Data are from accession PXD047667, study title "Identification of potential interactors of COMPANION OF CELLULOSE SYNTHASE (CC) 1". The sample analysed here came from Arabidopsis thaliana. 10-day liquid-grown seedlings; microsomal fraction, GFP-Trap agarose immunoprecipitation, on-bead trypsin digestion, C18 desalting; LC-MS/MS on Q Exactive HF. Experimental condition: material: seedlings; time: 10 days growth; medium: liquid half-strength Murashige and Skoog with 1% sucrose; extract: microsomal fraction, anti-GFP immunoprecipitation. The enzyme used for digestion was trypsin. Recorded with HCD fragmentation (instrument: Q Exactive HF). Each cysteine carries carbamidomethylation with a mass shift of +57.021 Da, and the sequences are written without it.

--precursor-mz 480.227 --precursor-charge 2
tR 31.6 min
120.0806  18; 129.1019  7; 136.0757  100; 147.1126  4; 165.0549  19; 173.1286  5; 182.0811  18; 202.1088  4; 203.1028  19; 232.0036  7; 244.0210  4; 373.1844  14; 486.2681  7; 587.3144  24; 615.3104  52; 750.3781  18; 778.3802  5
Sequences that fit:
1) RSEIEYY | 0.98
Formula: C43H62N10O15; Explained intensity: 73%; Cleavages seen: 4 of 6; Precursor neutral mass: 958.439 Da; Termini: one end was not made by the enzyme
Peak labels: [(182.0811, "y(1)"), (373.1844, "b(3)"), (486.2681, "b(4)"), (615.3104, "b(5)"), (778.3802, "b(6)"), (587.3144, "a(5)"), (750.3781, "a(6)"), (136.0757, "Imm-Y")]